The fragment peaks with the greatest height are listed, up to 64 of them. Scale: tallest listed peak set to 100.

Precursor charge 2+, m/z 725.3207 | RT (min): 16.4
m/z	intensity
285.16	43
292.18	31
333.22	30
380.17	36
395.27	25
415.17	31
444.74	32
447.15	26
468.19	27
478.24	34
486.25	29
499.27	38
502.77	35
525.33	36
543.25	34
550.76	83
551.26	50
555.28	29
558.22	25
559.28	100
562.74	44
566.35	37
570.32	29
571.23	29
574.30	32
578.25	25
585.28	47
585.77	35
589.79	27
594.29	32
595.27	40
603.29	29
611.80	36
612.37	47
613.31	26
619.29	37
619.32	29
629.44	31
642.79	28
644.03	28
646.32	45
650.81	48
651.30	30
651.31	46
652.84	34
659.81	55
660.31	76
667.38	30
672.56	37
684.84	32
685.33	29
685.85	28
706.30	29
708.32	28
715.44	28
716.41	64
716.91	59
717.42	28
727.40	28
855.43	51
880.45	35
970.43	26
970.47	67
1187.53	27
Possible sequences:
1) FHVDLNEDM[Oxidation]SNL 0.99
Mods: oxidation on M9; Elemental formula: C61H92N16O23S; Monoisotopic mass: 1448.6242 Da; Bond coverage: 6 of 11
Annotated peaks: b8 970.47, p-H2O²⁺ 716.41, b7 855.43, b5 612.37, b2 285.16, y5 595.27, b4 499.27, b5-H2O 594.29, y3 333.22, y6-H2O 706.30, y11-H2O²⁺ 642.79, b6-H2O 708.32, b10-NH3 1187.53, y5-NH3 578.25

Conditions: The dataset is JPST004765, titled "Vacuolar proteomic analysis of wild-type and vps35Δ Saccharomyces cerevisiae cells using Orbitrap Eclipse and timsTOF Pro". Sample: Saccharomyces cerevisiae. Digest: trypsin. Fragment masses are of low resolution, good to about 0.5 m/z.